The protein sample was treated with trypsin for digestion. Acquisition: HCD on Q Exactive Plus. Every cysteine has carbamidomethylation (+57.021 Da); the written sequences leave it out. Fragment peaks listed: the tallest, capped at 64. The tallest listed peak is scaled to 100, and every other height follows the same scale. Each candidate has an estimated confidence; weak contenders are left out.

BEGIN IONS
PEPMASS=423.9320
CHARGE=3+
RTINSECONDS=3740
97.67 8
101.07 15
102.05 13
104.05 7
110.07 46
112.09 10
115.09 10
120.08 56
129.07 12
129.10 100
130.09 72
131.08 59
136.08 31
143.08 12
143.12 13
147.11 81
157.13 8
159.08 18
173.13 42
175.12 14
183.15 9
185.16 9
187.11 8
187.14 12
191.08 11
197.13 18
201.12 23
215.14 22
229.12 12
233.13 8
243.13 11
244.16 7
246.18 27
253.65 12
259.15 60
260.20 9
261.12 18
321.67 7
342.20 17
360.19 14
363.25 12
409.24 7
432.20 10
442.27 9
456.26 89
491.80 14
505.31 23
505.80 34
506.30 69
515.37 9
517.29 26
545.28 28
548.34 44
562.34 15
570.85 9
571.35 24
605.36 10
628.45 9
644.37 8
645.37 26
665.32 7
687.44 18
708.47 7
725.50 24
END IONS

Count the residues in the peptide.
Its length is 11 residues.

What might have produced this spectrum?
  SMRGLPIRVIK [0.99]

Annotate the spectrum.
| m/z | ion |
|---|---|
| 104.05 | Imm-M |
| 112.09 | Imm-R-NH3 |
| 129.10 | y1-H2O |
| 130.09 | y1-NH3 |
| 147.11 | y1 |
| 191.08 | a2 |
| 260.20 | y2 |
| 321.67 | b6^2 |
| 363.25 | y6^2 |
| 432.20 | b4 |
| 456.26 | b8^2 |
| 505.80 | b9^2 |
| 515.37 | y4 |
| 517.29 | a5 |
| 545.28 | b5 |
| 562.34 | b10^2 |
| 628.45 | y5 |
| 708.47 | y6-NH3 |
| 725.50 | y6 |

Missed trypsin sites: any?
missed=2; after R3 and R8.

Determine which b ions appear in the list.
b4, b5, b6, b8, b9 and b10.